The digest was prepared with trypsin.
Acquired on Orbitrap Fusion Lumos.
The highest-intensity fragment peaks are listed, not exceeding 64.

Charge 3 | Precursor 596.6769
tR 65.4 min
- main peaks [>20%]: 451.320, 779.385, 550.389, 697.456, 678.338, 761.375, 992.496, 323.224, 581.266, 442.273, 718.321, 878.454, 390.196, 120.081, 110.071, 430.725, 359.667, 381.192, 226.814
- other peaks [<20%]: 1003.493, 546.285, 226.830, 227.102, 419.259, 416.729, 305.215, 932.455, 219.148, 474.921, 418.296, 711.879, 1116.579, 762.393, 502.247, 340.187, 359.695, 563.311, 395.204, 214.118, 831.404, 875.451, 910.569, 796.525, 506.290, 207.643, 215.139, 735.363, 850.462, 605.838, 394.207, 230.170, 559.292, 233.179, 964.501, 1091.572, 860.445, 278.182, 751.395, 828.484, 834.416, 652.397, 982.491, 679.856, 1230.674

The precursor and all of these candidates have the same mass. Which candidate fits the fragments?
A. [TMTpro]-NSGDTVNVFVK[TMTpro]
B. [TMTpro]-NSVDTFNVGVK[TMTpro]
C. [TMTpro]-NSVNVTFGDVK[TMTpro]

Option A.

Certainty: very strong
Peak assignments: y1 451.320; y2 550.389; y3 697.456; y4 796.525; y5 910.569; b1 419.259; b2 506.290; b3 563.311; b4 678.338; b5 779.385; b6 878.454; b7 992.496; b8 1091.572; b3-17 546.285; b5-18 761.375; b6-18 860.445; a5 751.395; a6 850.462; a7 964.501; internal-VN 214.118; imm F 120.081; tag ion 305.215